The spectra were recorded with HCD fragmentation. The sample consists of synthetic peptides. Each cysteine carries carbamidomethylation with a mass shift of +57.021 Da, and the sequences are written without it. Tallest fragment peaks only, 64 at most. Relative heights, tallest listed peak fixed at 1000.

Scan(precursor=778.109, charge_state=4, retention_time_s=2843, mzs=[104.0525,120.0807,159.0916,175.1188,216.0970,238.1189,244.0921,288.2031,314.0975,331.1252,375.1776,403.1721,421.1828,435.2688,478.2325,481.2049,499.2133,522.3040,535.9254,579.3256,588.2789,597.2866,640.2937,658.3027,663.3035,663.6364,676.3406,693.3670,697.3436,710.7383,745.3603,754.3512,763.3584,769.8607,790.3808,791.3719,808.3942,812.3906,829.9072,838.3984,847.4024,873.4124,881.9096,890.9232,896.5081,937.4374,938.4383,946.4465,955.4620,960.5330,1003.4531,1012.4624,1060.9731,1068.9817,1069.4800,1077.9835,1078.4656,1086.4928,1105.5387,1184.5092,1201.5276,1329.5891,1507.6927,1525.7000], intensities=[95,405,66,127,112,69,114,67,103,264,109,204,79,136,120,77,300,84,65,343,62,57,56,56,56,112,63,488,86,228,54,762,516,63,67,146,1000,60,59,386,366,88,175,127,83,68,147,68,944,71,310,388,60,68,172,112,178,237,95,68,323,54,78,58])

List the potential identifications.
#1 EPGHPGKGTYWSLDPASQDMFDNGSFLR | very strong

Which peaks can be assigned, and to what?
104.0525 imm M, 120.0807 imm F, 159.0916 imm W, 175.1188 y1, 216.0970 internal SQ, 244.0921 internal QD, 288.2031 y2, 331.1252 internal SQD, 403.1721 b4-H2O, 421.1828 b4, 435.2688 y3, 478.2325 y8²⁺, 499.2133 internal PASQD, 522.3040 y4, 579.3256 y5, 640.2937 b12-H2O²⁺, 676.3406 y6-NH3, 693.3670 y6, 754.3512 b14-H2O²⁺, 763.3584 b14²⁺, 790.3808 y7-H2O, 791.3719 y7-NH3, 808.3942 y7, 838.3984 b16-H2O²⁺, 847.4024 b16²⁺, 881.9096 b17-H2O²⁺, 890.9232 b17²⁺, 938.4383 y8-NH3, 955.4620 y8, 1003.4531 b19-H2O²⁺, 1012.4624 b19²⁺, 1068.9817 b20-H2O²⁺, 1069.4800 y9-NH3, 1077.9835 b20²⁺, 1086.4928 y9, 1184.5092 y10-NH3, 1201.5276 y10, 1329.5891 y11, 1507.6927 b14-H2O, 1525.7000 b14